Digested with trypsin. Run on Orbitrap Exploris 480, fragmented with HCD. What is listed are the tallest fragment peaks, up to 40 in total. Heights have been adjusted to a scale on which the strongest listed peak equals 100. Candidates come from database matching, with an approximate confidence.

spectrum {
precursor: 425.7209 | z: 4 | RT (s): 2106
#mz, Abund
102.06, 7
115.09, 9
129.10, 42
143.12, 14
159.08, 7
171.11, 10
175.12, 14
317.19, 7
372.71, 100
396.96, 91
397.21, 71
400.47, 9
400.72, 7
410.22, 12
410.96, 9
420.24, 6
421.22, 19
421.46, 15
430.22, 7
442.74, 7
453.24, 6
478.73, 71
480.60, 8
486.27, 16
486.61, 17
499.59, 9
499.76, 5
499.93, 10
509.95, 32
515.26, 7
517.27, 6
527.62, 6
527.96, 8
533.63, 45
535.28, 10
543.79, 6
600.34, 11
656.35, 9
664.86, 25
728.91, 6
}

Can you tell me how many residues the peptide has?
Number of residues: 16.

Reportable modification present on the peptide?
No.

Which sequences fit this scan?
DAREAAARDAREAAAR - 99%

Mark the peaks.
175.12: y1, 317.19: y3, 517.27: y5, 372.71: y7^2, 430.22: y8^2, 543.79: y10^2, 410.22: y12^3, 453.24: y13^3, 396.96: y15^4, 421.22: b8^2, 478.73: b9^2, 656.35: y6-NH3, 499.76: y9-NH3^2, 535.28: y10-NH3^2, 159.08: a2, 421.46: p-NH3^4, 102.06: imm E, 397.21: y15^4 isotope